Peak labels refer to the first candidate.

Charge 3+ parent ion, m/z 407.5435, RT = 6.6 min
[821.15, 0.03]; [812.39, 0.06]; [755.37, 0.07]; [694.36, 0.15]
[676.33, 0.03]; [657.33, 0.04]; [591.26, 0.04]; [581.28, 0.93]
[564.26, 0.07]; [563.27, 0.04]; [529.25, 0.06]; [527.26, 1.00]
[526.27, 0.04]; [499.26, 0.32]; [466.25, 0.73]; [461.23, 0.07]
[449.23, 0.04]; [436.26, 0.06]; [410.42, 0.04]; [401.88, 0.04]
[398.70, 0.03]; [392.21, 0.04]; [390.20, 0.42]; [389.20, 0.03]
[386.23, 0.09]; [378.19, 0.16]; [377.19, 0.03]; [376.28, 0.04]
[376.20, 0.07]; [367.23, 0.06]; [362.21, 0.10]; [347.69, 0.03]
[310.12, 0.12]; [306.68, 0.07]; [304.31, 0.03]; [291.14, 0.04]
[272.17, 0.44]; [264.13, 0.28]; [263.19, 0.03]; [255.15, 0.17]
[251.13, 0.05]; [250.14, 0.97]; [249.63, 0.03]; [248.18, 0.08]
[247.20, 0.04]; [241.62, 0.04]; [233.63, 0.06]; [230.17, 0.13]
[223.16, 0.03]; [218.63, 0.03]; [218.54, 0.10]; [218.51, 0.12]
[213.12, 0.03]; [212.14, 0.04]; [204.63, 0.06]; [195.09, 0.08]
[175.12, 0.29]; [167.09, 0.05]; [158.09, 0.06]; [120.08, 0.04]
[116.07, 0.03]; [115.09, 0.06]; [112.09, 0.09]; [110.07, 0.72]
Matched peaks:
110.07 H immonium
112.09 R-NH3 immonium
158.09 y1-NH3
167.09 int. GH-CO
175.12 y1
195.09 int. GH
230.17 intact tag
233.63 y4^2+
255.15 y2-NH3
264.13 b2^2+
272.17 y2
291.14 y5^2+
310.12 int. DGH
347.69 y6^2+
362.21 a1
378.19 b4^2+
390.20 b1
392.21 y3-NH3
466.25 y4
499.26 a2
527.26 b2
563.27 y5-H2O
581.28 y5
694.36 y6
755.37 b4
812.39 b5
Candidate sequences:
* (tmt)-C(cam)HIDGHPR (0.99)
Modified residues: a TMT 6/10/11-plex tag on the N-terminus and carbamidomethylation on C1
Chemical formula: C48[13C]4H82N17[15N]O14S
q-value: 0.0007
Source protein: Inactive tyrosine-protein kinase 7 (Ptk7, A0A8I6ALM9)
Taxon: Rattus norvegicus
Precursor neutral mass: 1219.609 Da
Residues the ladder does not order: none

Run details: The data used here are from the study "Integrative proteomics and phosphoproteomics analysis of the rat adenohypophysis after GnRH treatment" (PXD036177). The analysed material came from Rattus norvegicus. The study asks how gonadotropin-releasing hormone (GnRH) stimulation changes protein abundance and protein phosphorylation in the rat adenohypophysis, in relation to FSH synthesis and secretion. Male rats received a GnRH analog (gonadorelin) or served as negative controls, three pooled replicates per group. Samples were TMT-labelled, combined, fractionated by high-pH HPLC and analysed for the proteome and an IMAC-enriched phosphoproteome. Sample conditions: material: adenohypophysis; multiplexed conditions: negative control and GnRH (gonadorelin) treated. The proteins underwent trypsin digestion. Fragmentation: HCD; instrument: Q Exactive HF.